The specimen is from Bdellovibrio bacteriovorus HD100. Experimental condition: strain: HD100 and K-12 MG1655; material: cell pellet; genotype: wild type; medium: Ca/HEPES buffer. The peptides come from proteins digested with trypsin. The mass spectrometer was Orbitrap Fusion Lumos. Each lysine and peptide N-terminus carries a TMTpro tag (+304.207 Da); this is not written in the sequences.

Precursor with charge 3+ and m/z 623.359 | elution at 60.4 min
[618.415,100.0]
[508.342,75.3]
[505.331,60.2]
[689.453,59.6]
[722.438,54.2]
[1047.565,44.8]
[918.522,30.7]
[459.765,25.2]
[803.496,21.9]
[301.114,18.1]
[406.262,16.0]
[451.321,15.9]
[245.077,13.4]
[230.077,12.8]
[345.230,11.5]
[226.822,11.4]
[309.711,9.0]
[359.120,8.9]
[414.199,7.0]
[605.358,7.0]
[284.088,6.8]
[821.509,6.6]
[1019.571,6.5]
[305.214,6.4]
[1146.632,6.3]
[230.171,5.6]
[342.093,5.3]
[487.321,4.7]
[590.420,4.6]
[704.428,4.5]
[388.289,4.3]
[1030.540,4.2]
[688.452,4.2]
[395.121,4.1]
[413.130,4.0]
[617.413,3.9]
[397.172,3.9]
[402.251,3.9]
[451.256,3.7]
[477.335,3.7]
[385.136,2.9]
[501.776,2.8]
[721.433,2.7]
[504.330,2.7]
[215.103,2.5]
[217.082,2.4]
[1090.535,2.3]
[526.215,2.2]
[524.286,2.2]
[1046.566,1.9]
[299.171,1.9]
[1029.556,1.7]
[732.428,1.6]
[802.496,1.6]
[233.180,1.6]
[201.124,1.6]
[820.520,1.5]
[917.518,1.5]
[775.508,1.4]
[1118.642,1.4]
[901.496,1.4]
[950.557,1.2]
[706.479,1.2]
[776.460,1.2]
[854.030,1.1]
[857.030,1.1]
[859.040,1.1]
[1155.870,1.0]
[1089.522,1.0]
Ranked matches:
  TVLANDEVVDGK	99%
Calculated monoisotopic mass: 1867.0548 Da
Matched intensity: 81%
Protein match: Leucine--tRNA ligase (leuS, Q6MQU3)
Taxon: Bdellovibrio bacteriovorus
Order not shown by the fragments: V9-D10
Interpreted peaks: y1 451.321, y2 508.342, y4 722.438, y5 821.509, y6 950.557, b1 406.262, b2 505.331, b3 618.415, b4 689.453, b5 803.496, b6 918.522, b7 1047.565, b8 1146.632, y3-H2O 605.358, y4-H2O 704.428, y5-H2O 2+ 402.251, y7-H2O 2+ 524.286, b2-H2O 487.321, b6-NH3 901.496, b7-H2O 1029.556, b7-NH3 1030.540, a2 477.335, a3 590.420, a7 1019.571, a8 1118.642, int VD 215.103, int DE-CO 217.082, int ND 230.077, int DE 245.077, int LAN 299.171, int AND 301.114, int NDE 359.120, int LAND 414.199, intact tag 305.214